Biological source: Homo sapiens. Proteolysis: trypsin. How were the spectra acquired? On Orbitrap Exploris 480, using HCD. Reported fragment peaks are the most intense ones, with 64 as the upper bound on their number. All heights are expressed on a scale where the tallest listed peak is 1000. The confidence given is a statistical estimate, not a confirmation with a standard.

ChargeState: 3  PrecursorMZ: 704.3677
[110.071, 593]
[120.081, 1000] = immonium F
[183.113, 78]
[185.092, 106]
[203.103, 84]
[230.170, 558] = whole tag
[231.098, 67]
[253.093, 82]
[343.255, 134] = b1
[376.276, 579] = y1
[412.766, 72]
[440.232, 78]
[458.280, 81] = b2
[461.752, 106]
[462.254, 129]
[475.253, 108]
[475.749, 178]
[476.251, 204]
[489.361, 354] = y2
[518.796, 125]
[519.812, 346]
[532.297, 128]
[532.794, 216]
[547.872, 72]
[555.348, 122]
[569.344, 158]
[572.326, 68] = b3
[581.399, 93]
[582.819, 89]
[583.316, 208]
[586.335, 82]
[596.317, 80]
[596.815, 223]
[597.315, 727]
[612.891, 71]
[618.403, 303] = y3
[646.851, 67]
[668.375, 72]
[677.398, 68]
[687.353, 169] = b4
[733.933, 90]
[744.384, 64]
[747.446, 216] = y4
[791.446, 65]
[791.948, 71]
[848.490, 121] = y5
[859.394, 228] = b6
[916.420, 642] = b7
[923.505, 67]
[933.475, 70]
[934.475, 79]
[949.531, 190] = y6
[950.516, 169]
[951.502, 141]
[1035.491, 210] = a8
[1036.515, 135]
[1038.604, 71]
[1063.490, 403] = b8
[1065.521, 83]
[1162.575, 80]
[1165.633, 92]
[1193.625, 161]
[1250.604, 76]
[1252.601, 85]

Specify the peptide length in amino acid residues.
Residue count: 15.

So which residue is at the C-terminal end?
Lysine, K.

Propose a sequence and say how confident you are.
(+229.16)-IDNDGDGFVTTEELK(+229.16)
Certainty: confident, 99%
Next best: nothing close

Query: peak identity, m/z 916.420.
Ion: b7. m/z: 916.420. Corresponds to the first 7 residues (IDNDGDG), charge 1+.

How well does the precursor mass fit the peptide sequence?
Expected m/z 704.3685; deviation -1.1 ppm.